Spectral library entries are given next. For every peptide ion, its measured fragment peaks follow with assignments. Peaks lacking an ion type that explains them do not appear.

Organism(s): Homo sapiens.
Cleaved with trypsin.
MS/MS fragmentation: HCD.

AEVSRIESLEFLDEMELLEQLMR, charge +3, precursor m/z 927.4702
120.081 ... 845 [immonium F]; 175.119 ... 402 [y1]; 201.087 ... 222 [b2]; 306.159 ... 384 [y2]; 547.303 ... 212 [y4];
557.785 ... 166 [b10^2]; 676.344 ... 950 [y5]; 785.422 ... 190 [b7]; 789.427 ... 999 [y6]; 809.899 ... 161 [b14^2];
810.396 ... 252 [b14^2+i]; 902.510 ... 481 [y7]; 1031.566 ... 334 [y8]; 1114.583 ... 578 [b10]; 1115.577 ... 633 [b10+i];
1162.585 ... 333 [y9]
Est. probability: 0.99

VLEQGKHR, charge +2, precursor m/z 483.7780
101.071 ... 46 [immonium Q]; 102.056 ... 20 [immonium E]; 110.072 ... 115 [immonium H]; 112.087 ... 43 [immonium R-NH3]; 158.093 ... 28 [y1-NH3];
175.119 ... 519 [y1]; 185.165 ... 999 [a2]; 186.125 ... 66 [internal GK]; 213.160 ... 542 [b2]; 215.139 ... 73 [internal LE-CO];
240.098 ... 32 [internal EQ-H2O]; 243.133 ... 102 [internal LE]; 258.111 ... 50 [internal EQ]; 294.169 ... 25 [y2-H2O]; 295.150 ... 26 [y2-NH3];
304.669 ... 112 [y5-NH3^2]; 312.178 ... 342 [y2]; 342.204 ... 52 [b3]; 368.696 ... 401 [y6-H2O^2]; 371.195 ... 21 [internal LEQ];
377.701 ... 236 [y6^2]; 434.244 ... 519 [y7^2]; 440.274 ... 61 [y3]; 480.269 ... 18 [y4-NH3]; 497.295 ... 482 [y4];
608.330 ... 95 [y5-NH3]; 625.353 ... 434 [y5]; 736.389 ... 90 [y6-H2O]; 754.396 ... 862 [y6]; 774.423 ... 60 [b7-H2O];
867.475 ... 144 [y7]
Est. probability: 0.99

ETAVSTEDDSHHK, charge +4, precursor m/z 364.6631
102.055 ... 391 [a1]; 110.071 ... 999 [immonium H]; 129.102 ... 707 [y1-H2O]; 130.086 ... 410 [y1-NH3]; 147.113 ... 514 [y1];
203.102 ... 390 [a2]; 213.087 ... 368 [b2-H2O]; 231.097 ... 226 [b2]; 245.629 ... 155 [y4-H2O^2]; 254.635 ... 219 [y4^2];
266.161 ... 261 [y2-H2O]; 284.124 ... 195 [b3-H2O]; 284.171 ... 415 [y2]; 302.134 ... 262 [b3]; 303.142 ... 106 [y5-H2O^2];
312.148 ... 157 [y5^2]; 369.663 ... 153 [y6^2]; 421.230 ... 55 [y3]; 425.178 ... 326 [y7-H2O^2]; 434.183 ... 115 [y7^2];
475.700 ... 171 [y8-H2O^2]; 484.706 ... 62 [y8^2]; 508.262 ... 158 [y4]; 605.278 ... 48 [y5-H2O]; 623.289 ... 139 [y5];
720.301 ... 44 [y6-H2O]; 738.318 ... 314 [y6]
Est. probability: 0.99

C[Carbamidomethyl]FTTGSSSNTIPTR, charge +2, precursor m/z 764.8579
120.081 ... 83 [immonium F]; 133.043 ... 125 [a1]; 171.113 ... 59 [internal PT-CO]; 175.120 ... 105 [y1]; 181.097 ... 52 [internal PT-H2O];
199.108 ... 73 [internal PT]; 249.125 ... 33 [internal FT]; 262.103 ... 26 [internal SSS]; 276.166 ... 15 [y2]; 280.112 ... 911 [a2];
308.107 ... 376 [b2]; 356.195 ... 49 [y3-NH3]; 373.220 ... 999 [y3]; 391.144 ... 126 [b3-H2O]; 409.155 ... 277 [b3];
492.193 ... 77 [b4-H2O]; 587.355 ... 70 [y5]; 701.396 ... 68 [y6]; 755.854 ... 55 [precursor-H2O^2]; 788.430 ... 116 [y7];
875.459 ... 167 [y8]; 962.493 ... 204 [y9]; 1001.496 ... 31 [y10-H2O]; 1002.496 ... 33 [y10-NH3]; 1019.514 ... 464 [y10];
1102.551 ... 37 [y11-H2O]; 1103.535 ... 30 [y11-NH3]; 1120.563 ... 442 [y11]; 1138.491 ... 16 [b11-H2O]; 1203.597 ... 45 [y12-H2O];
1221.610 ... 541 [y12]
Est. probability: 0.99